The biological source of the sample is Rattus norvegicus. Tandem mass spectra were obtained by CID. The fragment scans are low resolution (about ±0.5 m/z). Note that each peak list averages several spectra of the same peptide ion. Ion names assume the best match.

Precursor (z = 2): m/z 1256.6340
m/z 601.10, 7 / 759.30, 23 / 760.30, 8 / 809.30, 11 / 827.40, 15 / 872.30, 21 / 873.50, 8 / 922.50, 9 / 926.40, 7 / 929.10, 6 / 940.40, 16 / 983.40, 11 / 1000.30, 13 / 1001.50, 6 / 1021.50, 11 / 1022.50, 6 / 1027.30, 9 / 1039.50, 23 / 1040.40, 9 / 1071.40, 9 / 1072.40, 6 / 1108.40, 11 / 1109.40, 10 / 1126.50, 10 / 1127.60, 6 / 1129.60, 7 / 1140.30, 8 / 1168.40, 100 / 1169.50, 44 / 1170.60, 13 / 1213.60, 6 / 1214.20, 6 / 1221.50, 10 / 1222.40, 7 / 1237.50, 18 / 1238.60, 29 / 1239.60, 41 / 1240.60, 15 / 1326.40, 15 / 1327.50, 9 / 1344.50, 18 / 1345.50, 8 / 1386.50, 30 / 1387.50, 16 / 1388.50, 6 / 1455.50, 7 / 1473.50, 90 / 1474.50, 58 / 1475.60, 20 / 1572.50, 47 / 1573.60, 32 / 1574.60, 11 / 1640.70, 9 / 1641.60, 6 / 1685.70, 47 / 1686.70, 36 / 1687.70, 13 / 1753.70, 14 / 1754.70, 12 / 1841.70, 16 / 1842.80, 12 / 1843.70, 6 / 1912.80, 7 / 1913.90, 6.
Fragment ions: 601.10 y4, 759.30 y6, 760.30 y6 isotope, 809.30 b9-18, 827.40 b9, 872.30 y7, 922.50 b10-18, 940.40 b10, 1000.30 y8, 1021.50 b11-18, 1039.50 b11, 1040.40 b11 isotope, 1071.40 y9, 1072.40 y9 isotope, 1126.50 b12, 1127.60 b12 isotope, 1168.40 y10, 1169.50 y10 isotope, 1237.50 y11-18, 1239.60 b13-18, 1240.60 b13-18 isotope, 1344.50 b14, 1345.50 b14 isotope, 1386.50 y12, 1387.50 y12 isotope, 1455.50 y13-18, 1473.50 y13, 1474.50 y13 isotope, 1572.50 y14, 1573.60 y14 isotope, 1640.70 b17, 1641.60 b17 isotope, 1685.70 y15, 1686.70 y15 isotope, 1753.70 b18, 1754.70 b18 isotope, 1841.70 y17, 1842.80 y17 isotope, 1912.80 y18, 1913.90 y18 isotope
Sequences that fit:
1. ISALQSAGVIVSMSPAQLGTC[+57.0215]MYK: almost certain, 99%
Calculated mass: 2511.2535 Da
Matched intensity: 79%
Source protein: Succinate--CoA ligase [ADP/GDP-forming] subunit alpha, mitochondrial (Suclg1, P13086)
Position in protein: 315-338
Stretches of unproven order: I1-S6, G8-V9, M13-S14, G19-T20, C21-K24